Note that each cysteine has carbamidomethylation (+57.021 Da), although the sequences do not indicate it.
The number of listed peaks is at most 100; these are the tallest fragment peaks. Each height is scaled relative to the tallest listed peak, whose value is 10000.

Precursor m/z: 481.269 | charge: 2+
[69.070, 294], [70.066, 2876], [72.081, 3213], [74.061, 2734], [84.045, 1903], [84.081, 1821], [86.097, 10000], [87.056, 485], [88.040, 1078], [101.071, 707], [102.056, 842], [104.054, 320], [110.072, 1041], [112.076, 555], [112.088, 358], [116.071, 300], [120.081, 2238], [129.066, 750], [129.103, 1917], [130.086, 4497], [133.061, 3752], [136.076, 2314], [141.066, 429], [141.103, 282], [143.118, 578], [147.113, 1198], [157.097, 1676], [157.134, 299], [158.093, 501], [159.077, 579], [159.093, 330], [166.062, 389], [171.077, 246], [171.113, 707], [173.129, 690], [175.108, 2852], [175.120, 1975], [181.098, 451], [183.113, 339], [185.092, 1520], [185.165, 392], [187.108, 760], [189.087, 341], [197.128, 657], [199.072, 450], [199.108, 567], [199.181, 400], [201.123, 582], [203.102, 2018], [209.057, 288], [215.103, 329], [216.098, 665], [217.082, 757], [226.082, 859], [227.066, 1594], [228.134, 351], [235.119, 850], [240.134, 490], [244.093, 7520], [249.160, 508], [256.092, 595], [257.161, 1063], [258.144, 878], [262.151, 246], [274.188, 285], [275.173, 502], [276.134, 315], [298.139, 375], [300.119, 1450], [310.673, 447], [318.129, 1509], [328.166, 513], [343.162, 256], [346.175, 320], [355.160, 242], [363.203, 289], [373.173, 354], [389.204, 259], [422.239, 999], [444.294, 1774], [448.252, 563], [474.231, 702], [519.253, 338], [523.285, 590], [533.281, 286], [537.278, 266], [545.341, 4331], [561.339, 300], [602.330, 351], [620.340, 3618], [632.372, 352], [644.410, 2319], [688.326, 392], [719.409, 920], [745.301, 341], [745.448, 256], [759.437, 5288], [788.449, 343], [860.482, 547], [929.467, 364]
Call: TTDKEVIR
Posterior probability: 0.90
PTMs: none; Chemical formula: C40H72N12O15; Cleavages seen: 4 of 7; Organism: Toxoplasma gondii; Observed mass: 960.523 Da; Stretches of unproven order: K4-I7
Peak identities: 175.120 y1; 644.410 y5; 759.437 y6; 860.482 y7; 203.102 b2; 318.129 b3; 158.093 y1-NH3; 185.092 b2-H2O; 300.119 b3-H2O; 215.103 b4-NH3++; 74.061 a1; 175.108 a2; 355.160 DKE-H2O internal; 373.173 DKE internal; 72.081 imm. V; 84.045 imm. E-H2O; 84.081 imm. K-NH3; 86.097 imm. L/I; 88.040 imm. D; 102.056 imm. E; 112.088 imm. R-NH3

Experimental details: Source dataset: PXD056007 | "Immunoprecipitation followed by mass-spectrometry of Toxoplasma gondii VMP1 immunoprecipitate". Sampled organism(s): Toxoplasma gondii RH. Recorded for this sample: strain: RH TIR1; material: tachyzoites grown in human foreskin fibroblasts; genotype: VMP1 auxin-inducible degron, HA-tagged; treatment: no auxin (IAA); time: 48 h post-infection; extract: anti-HA immunoprecipitate. The peptides result from digestion with trypsin. The instrument in this experiment was Q Exactive HF; ions were fragmented by HCD.